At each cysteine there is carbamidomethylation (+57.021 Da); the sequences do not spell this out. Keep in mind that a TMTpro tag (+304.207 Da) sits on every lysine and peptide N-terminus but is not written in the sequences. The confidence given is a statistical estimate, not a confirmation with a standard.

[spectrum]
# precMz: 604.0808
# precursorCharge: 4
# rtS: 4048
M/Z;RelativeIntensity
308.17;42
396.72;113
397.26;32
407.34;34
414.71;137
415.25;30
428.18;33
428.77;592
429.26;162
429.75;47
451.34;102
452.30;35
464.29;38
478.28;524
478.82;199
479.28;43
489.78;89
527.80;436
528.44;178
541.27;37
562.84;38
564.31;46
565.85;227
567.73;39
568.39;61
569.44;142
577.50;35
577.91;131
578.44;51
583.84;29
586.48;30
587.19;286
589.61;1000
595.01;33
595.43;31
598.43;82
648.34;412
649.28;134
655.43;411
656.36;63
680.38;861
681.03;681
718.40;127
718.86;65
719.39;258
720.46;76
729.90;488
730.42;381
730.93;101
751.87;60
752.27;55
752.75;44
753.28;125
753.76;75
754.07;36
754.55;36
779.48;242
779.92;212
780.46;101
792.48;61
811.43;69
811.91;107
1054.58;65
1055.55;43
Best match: NGGDAHVVPQGVWHGFK
How sure: firm
Competing matches: n/a
Chemical formula: C98[13C]14H167N27[15N]4O28 | Error: -0.3 ppm | Explained intensity: 65% | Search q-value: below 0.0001 | Protein match: Alpha-N-acetylglucosaminidase (KY5_2214, A0A291Q6K1) | Position in protein: 268-284 | Protein's organism: Streptomyces formicae | Neutral mass: 2412.294 Da
Fragment ions: 396.72 y4^2+, 428.77 b6^2+, 451.34 y1, 452.30 y1 iso1, 478.28 b7^2+, 489.78 y5^2+, 527.80 b8^2+, 565.85 y12^3+, 587.19 b14^3+, 589.61 y13^3+, 598.43 y2, 648.34 b4, 649.28 b4 iso1, 655.43 y3, 656.36 y3 iso1, 680.38 y9^2+, 718.40 b12^2+, 719.39 b5, 720.46 b5 iso1, 729.90 y10^2+, 779.48 y11^2+, 792.48 y4, 811.91 b13^2+, 1054.58 b8, 1055.55 b8 iso1

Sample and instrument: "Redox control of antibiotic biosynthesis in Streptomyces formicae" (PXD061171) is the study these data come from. Sample from Streptomyces formicae. Experimental condition: material: whole-cell biomass; medium: SFM agar; time: 5 days growth. Protein cleavage by trypsin. Instrument: Orbitrap Eclipse, CID. Fragment m/z values are accurate only to about 0.5.